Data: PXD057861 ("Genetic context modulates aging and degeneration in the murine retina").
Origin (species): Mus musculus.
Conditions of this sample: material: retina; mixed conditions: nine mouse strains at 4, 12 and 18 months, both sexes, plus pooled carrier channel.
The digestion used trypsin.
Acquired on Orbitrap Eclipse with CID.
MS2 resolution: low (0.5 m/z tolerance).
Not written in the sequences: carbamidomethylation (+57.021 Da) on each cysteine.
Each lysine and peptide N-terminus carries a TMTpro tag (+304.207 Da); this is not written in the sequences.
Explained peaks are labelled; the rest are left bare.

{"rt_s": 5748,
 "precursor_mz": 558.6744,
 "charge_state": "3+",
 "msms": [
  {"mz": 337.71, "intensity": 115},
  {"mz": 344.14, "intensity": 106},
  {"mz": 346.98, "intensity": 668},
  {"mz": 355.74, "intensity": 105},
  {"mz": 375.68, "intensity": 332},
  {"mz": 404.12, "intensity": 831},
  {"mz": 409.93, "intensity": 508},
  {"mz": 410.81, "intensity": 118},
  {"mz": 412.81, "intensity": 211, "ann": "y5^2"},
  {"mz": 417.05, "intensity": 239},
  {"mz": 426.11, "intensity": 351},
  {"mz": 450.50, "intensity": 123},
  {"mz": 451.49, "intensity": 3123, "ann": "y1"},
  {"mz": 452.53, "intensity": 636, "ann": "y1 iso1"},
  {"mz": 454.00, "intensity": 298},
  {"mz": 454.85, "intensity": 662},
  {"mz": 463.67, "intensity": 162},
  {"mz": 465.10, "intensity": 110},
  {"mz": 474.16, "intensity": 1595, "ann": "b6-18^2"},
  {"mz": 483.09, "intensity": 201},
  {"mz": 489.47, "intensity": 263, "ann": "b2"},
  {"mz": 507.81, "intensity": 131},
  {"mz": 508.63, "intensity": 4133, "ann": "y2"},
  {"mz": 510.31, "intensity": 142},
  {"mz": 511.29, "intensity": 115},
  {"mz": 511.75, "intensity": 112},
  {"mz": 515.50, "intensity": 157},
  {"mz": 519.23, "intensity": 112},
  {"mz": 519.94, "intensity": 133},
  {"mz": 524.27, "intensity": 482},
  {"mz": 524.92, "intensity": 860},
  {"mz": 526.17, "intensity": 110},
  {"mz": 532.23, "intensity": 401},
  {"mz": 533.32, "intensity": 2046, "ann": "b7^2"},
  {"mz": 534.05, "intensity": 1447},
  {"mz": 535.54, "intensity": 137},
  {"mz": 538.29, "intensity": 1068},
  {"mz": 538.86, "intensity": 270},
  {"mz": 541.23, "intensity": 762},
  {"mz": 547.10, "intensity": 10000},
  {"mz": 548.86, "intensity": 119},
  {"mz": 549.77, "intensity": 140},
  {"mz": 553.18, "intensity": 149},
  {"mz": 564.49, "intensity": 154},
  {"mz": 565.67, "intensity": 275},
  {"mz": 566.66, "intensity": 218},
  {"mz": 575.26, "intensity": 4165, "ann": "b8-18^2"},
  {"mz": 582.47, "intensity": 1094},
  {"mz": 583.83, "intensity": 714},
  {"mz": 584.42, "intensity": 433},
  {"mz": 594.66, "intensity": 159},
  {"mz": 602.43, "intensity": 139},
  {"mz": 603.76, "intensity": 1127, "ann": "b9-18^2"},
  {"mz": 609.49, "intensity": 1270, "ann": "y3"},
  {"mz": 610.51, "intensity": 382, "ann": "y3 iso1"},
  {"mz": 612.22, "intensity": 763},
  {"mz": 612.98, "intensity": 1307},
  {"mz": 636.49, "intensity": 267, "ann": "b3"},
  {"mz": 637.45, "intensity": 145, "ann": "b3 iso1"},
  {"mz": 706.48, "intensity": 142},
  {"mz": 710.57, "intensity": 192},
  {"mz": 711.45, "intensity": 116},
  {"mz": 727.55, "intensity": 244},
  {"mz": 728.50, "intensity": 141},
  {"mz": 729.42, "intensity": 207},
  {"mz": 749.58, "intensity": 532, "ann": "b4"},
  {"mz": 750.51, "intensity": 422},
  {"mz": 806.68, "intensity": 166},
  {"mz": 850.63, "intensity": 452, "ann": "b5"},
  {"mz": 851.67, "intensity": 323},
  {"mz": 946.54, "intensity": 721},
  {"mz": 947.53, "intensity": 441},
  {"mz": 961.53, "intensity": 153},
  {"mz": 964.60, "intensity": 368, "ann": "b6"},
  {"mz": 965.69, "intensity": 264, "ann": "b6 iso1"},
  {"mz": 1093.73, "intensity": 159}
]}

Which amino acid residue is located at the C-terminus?
K, that is, lysine.

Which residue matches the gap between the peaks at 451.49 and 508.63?
Gap 57.14: glycine (G), residue mass 57.02.

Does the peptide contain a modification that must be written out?
The answer is no.

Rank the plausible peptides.
- LAFLTNTTGK [0.99]

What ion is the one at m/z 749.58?
The peak at m/z 749.58 is the ion b4, which here means the first 4 residues (LAFL), charge 1+.

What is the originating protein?
1-phosphatidylinositol 4,5-bisphosphate phosphodiesterase (Plcb4, Q91UZ1), residues 154 to 163.

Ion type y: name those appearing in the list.
y1, y2, y3 and y5.